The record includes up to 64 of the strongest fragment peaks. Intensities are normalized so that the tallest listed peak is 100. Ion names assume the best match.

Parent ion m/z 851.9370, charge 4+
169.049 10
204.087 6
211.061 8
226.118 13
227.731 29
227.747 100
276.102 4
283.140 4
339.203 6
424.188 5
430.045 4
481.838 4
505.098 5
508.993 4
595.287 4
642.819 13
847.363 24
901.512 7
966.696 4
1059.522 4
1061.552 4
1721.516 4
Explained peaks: 847.363 y7, 424.188 y7^2+, 1059.522 y9 +LV, 642.819 y11^2+ +PQ, 595.287 b6, 283.140 b4-18, 339.203 int. PQL
Suggested sequence: AASAFFTYVSLNQEGKPLPVPQLVPETEDEK
Estimated confidence: tentative, 60%
Alternatives: none

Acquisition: Cleavage enzyme: trypsin. The fragments were produced by HCD.